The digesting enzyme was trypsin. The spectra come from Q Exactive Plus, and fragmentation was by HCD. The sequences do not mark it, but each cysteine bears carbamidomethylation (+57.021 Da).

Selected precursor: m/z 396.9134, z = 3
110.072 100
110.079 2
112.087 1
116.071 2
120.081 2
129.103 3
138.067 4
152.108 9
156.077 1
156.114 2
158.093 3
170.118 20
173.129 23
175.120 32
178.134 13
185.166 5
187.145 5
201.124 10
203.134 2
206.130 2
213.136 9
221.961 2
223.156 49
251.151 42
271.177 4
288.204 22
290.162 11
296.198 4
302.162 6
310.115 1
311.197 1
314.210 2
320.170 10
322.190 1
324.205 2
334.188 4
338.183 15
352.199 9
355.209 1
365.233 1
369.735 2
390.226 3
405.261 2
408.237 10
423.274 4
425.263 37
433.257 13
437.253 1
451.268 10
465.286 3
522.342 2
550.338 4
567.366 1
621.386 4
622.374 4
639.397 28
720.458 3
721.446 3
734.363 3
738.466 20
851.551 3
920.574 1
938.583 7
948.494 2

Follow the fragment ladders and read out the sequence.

The 3+ precursor ion, m/z 396.9134, has neutral mass 1187.718 Da.

y-ion ladder, read starting at the C-terminus, from H2O plus a proton (19.018):
y1 175.120: +156.102 = R
y2 288.204: +113.084 = L/I
y3 425.263: +137.059 = H
y? 639.397: +214.134 = a gap consistent with L/I + T
y? 738.466: +99.069 = V
y? 851.551: +113.085 = L/I
y? 938.583: +87.032 = S
From the final y ion to the whole peptide (MH+): 250.14 = a gap consistent with H + L/I

The b series is read from the N-terminus and starts from a proton (1.007):
b2 251.151: +250.144 = a gap consistent with H + L/I
b3 338.183: +87.032 = S
b4 451.268: +113.085 = L/I
b5 550.338: +99.070 = V

Result: (250.144 Da)SLV(214.134 Da)HLR, incomplete where a mass is shown. I and L are not distinguished.

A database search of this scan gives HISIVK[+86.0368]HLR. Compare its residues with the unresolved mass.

250.144 = HI (calculated 250.143)
214.134 = K[+86.0368] (calculated 214.132)
Peptide mass: 1187.714 Da (calculated).

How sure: high
Peak annotations:
  175.120 y1+
  288.204 y2+
  425.263 y3+
  213.136 y3++
  639.397 y4+
  738.466 y5+
  369.735 y5++
  851.551 y6+
  938.583 y7+
  251.151 b2+
  338.183 b3+
  451.268 b4+
  550.338 b5+
  158.093 y1-NH3+
  271.177 y2-NH3+
  408.237 y3-NH3+
  621.386 y4-H2O+
  622.374 y4-NH3+
  721.446 y5-NH3+
  920.574 y7-H2O+
  320.170 b3-H2O+
  433.257 b4-H2O+
  223.156 a2+
  423.274 a4+
  522.342 a5+
  173.129 int IS-CO
  201.124 int IS
  314.210 int VK[+86.0368]
  324.205 int K[+86.0368]H-CO
  352.199 int K[+86.0368]H
  465.286 int K[+86.0368]HL
  110.072 imm. H
  112.087 imm. R-NH3